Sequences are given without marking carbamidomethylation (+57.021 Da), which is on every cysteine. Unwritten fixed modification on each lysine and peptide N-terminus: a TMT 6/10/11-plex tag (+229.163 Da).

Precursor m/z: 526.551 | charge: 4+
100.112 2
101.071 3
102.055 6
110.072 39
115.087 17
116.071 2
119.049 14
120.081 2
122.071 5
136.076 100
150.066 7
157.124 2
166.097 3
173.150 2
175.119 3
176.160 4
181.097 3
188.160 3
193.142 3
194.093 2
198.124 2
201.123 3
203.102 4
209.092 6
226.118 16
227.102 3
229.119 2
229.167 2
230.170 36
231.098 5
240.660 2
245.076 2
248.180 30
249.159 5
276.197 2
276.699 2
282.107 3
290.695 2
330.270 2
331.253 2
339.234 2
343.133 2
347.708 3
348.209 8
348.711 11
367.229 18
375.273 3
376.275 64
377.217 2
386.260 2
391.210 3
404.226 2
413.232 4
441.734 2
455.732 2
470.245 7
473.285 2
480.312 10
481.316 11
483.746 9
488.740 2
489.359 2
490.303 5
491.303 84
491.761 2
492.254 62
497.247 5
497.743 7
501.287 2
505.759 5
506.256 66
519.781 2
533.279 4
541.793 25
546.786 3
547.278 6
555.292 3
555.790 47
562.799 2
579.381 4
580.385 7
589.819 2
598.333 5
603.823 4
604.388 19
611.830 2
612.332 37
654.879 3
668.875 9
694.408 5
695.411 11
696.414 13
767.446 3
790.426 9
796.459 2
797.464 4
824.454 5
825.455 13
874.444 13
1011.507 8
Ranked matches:
- TEVSNNHVLIYLDK: very high
Mods: only the fixed ones; Calculated monoisotopic mass: 2102.1777 Da; Backbone bonds with an ion: 8 of 13; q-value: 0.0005; From protein: Alpha-2-macroglobulin (A2M, Q7SIH1); Position in protein: 1444-1457; Protein's organism: Bos taurus
Fragment assignments: y1 = 376.275; y2 = 491.303; y3 = 604.388; y4 = 767.446; b6 = 874.444; b7 = 1011.507; b7(2+) = 506.256; b8(2+) = 555.790; b9(2+) = 612.332; b10(2+) = 668.875; b7-H2O(2+) = 497.247; b7-NH3(2+) = 497.743; b8-H2O(2+) = 546.786; b8-NH3(2+) = 547.278; b9-NH3(2+) = 603.823; int(EV-CO) = 201.123; int(EV) = 229.119; imm(E) = 102.055; imm(H) = 110.072; imm(Y) = 136.076; intact tag = 230.170

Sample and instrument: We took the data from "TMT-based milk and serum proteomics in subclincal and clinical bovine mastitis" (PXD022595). The sample under study is from Bos taurus. Naturally occurring bovine mastitis was studied by quantifying milk and serum proteome changes in healthy cows, cows with subclinical mastitis and cows with clinical mastitis. Samples from individual cows were TMT sixplex labelled together with a pooled internal standard and analysed by shotgun LC-MS/MS; these runs are the serum sets. Sample details: material: serum. The digesting enzyme was trypsin. Spectrometer: Q Exactive.